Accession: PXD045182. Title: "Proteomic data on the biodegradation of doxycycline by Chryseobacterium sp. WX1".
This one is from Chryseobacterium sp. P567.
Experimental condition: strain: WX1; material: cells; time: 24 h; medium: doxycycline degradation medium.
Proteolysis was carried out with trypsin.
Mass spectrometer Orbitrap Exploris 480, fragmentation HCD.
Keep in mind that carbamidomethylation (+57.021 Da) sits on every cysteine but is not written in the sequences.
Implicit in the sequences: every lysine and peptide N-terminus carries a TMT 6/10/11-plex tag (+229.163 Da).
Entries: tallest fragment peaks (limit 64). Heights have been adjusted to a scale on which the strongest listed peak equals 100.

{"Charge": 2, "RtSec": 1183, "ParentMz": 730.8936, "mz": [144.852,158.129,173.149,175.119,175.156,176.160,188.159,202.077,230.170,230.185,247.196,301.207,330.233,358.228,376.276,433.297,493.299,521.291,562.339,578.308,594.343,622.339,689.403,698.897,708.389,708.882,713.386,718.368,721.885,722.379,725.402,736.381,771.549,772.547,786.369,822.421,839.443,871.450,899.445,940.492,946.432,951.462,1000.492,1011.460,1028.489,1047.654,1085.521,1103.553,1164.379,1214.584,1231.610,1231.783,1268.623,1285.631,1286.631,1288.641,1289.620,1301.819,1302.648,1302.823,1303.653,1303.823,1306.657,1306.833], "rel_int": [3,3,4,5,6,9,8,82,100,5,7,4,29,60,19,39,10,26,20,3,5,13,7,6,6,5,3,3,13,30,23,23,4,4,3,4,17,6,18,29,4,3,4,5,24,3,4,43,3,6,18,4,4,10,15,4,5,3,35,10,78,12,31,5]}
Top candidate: QYTNYEGK
How sure: 0.99
Elemental formula: C60[13C]8H103N13[15N]2O20 | Theoretical neutral mass: 1459.7713 Da | Mass error: +0.9 ppm | Intensity explained: 57% | Backbone bonds with an ion: 7 of 7 | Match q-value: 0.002 | Measured neutral mass: 1459.773 Da | Order not fixed by the main ion series: none
Matched peaks:
whole tag	230.170
a1	330.233
b1	358.228
y1	376.276
y2	433.297
a2	493.299
b2	521.291
y3	562.339
a3	594.343
b3	622.339
a4	708.389
b4-H2O	718.368
precursor-H2O^2	721.885
precursor-NH3^2	722.379
y4	725.402
b4	736.381
y5-NH3	822.421
y5	839.443
a5	871.450
b5	899.445
y6	940.492
a6	1000.492
b6-NH3	1011.460
b6	1028.489
y7	1103.553